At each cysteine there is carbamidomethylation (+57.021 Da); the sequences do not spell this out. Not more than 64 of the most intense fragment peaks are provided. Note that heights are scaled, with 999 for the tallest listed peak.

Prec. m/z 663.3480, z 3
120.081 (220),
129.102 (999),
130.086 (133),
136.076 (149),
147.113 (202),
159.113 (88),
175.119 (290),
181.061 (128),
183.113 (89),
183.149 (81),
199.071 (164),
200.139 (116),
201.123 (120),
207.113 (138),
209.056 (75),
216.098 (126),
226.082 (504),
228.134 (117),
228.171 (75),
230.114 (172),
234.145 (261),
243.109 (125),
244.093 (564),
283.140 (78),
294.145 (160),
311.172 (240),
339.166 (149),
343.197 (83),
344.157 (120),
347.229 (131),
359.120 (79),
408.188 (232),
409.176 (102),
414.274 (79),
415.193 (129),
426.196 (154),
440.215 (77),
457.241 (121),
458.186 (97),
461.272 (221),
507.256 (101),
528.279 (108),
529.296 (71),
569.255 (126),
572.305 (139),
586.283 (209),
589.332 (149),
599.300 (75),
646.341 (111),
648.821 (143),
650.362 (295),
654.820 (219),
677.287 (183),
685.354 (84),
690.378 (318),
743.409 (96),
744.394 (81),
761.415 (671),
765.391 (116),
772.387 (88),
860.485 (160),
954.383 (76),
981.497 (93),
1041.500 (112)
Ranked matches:
* ENISVKVDNEVATQNLSK (prob. 99%)
Modifications: none | Molecular formula: C83H142N24O32 | Calculated monoisotopic mass: 1987.0222 Da | Precursor mass error: -0.0 ppm | Measured neutral mass: 1987.022 Da | Residues the ladder does not order: E1-N2, I3-E10
Peaks accounted for: {"y1-H2O": 129.10, "y1-NH3": 130.09, "y1": 147.11, "a2": 216.10, "b2-H2O": 226.08, "y2": 234.15, "b2": 244.09, "b3-H2O": 339.17, "KVD internal": 343.20, "TQN internal": 344.16, "y3": 347.23, "DNE internal": 359.12, "SVKV internal": 414.27, "ATQN internal": 415.19, "b4-H2O": 426.20, "KVDN internal": 457.24, "VDNE internal": 458.19, "y4": 461.27, "y5-NH3": 572.31, "y5": 589.33, "y6": 690.38, "y7-H2O": 743.41, "y7-NH3": 744.39, "y7": 761.42, "y8": 860.49, "b9-H2O": 981.50}

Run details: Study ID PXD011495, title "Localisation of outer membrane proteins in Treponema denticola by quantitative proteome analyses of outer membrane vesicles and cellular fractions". In terms of species, the sample is from Treponema denticola ATCC 35405. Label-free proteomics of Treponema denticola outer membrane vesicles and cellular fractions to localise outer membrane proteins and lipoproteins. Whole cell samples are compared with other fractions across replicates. Sample details: strain: ATCC 35405. The proteins were cleaved with trypsin. Tandem mass spectra were obtained on Q Exactive.